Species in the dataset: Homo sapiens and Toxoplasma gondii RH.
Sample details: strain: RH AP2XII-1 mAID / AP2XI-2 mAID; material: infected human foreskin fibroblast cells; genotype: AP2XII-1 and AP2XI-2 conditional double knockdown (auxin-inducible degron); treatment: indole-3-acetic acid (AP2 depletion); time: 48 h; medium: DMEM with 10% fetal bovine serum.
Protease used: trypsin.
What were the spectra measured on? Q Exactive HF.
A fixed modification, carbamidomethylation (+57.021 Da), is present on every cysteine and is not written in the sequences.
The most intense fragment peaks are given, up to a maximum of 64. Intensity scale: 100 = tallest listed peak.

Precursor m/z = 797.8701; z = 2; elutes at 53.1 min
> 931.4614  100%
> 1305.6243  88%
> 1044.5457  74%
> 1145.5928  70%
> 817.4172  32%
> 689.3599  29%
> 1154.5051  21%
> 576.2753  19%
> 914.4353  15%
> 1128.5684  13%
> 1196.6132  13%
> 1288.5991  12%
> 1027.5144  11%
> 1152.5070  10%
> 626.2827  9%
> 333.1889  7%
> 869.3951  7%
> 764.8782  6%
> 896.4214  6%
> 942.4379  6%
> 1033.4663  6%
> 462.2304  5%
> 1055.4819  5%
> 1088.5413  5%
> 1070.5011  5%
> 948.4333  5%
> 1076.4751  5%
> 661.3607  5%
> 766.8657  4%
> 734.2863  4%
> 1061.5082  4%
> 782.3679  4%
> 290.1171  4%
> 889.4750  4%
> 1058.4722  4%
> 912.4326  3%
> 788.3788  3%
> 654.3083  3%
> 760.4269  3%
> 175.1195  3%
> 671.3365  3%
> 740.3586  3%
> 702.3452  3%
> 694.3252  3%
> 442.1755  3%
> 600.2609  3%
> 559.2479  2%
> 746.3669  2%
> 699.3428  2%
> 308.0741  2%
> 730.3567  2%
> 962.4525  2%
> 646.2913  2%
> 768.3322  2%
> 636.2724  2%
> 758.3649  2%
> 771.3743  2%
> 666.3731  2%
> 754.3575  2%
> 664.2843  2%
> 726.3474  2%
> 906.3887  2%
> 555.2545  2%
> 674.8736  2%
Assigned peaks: y(8) at 931.4614, y(11) at 1305.6243, y(9) at 1044.5457, y(10) at 1145.5928, y(7) at 817.4172, y(6) at 689.3599, y(5) at 576.2753, y(8)-NH3 at 914.4353, y(10)-NH3 at 1128.5684, y(11)-NH3 at 1288.5991, y(9)-NH3 at 1027.5144, y(3) at 333.1889, y(4) at 462.2304, b(3) at 290.1171, y(1) at 175.1195, y(5)-NH3 at 559.2479, int(M[+15.9949]C) at 308.0741, b(6) at 664.2843, b(8) at 906.3887
Match: AAM[+15.9949]CTLNQLNEGTR, almost certain, 99%
PTMs: oxidation on M3; Explained intensity: 72%; Source protein: 2-oxoglutarate dehydrogenase, mitochondrial (BN1205_103920, A0A125YTY5); Protein's organism: Toxoplasma gondii; Order not shown by the fragments: A1-M3, G12-T13